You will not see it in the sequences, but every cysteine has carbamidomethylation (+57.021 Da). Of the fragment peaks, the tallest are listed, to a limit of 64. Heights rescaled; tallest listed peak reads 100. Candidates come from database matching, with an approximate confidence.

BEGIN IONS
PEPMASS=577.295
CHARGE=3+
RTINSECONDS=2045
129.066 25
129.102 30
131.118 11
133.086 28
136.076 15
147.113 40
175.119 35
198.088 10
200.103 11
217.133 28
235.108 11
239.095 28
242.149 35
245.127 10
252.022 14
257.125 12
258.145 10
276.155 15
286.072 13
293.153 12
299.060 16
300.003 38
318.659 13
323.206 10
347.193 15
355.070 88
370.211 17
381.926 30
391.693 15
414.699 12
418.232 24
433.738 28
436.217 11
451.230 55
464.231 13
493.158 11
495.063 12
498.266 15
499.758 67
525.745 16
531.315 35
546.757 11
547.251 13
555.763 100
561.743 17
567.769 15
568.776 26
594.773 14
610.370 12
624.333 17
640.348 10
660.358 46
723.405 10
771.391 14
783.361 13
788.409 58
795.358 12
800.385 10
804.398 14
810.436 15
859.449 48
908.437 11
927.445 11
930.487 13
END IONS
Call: LQQQSSQAAQELAAEK
Confidence: 99%
Theoretical neutral mass: 1728.8642 Da | Cleavages seen: 12 of 15 | Order not fixed by the main ion series: L1-Q2, S5-Q7
Labelled peaks: 129.102 -> y1-H2O, 147.113 -> y1, 242.149 -> b2, 258.145 -> y2-H2O, 276.155 -> y2, 347.193 -> y3, 370.211 -> b3, 418.232 -> y4, 498.266 -> b4, 531.315 -> y5, 660.358 -> y6, 771.391 -> y7-NH3, 783.361 -> b7-NH3, 788.409 -> y7, 800.385 -> b7, 859.449 -> y8, 930.487 -> y9

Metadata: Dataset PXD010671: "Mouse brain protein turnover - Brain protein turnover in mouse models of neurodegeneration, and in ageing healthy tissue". Species of origin: Mus musculus. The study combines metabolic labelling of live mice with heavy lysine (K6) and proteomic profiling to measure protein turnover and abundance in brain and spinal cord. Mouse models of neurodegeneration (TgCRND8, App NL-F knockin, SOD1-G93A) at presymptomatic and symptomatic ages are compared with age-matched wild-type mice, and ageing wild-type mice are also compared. Experimental condition: medium: heavy lysine (13C6-lysine) diet. Digestion enzyme: trypsin. Recorded with HCD fragmentation (instrument: Q Exactive).